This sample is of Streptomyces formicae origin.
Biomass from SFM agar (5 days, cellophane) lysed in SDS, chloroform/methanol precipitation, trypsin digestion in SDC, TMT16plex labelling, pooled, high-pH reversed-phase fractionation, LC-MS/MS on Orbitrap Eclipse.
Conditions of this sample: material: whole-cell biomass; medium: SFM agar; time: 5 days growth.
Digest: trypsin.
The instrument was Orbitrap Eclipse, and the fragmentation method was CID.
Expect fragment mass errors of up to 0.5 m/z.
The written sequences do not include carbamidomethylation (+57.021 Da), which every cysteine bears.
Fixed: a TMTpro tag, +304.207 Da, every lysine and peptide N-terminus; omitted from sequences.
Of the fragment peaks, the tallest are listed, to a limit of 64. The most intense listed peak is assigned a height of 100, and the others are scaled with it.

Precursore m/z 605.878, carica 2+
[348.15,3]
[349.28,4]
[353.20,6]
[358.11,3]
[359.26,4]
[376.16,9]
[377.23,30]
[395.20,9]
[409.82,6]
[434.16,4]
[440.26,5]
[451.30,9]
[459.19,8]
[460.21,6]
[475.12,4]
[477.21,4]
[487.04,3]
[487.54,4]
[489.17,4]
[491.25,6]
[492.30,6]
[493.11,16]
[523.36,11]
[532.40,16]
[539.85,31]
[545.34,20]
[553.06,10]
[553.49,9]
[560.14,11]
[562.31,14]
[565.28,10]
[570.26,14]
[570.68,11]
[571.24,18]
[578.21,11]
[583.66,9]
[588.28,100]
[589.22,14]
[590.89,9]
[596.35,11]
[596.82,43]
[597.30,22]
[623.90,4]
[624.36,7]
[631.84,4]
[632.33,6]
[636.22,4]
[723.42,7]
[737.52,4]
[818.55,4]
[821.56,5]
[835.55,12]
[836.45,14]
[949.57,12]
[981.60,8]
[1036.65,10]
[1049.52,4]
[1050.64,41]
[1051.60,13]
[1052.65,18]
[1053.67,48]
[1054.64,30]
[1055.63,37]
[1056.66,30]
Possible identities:
1. AFLSLLSR (0.90)
PTMs: only the fixed ones; Elemental formula: C50[13C]7H96N12[15N]2O14; Calculated monoisotopic mass: 1209.7406 Da; Intensity explained: 15%; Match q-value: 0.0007
Peaks accounted for: [(596.82, "p-H2O^2"), (836.45, "b(5)"), (949.57, "b(6)"), (835.55, "y(7)"), (523.36, "b(2)"), (1036.65, "b(7)"), (376.16, "b(1)"), (723.42, "b(4)"), (636.22, "b(3)"), (358.11, "y(3)-NH3"), (348.15, "a(1)")]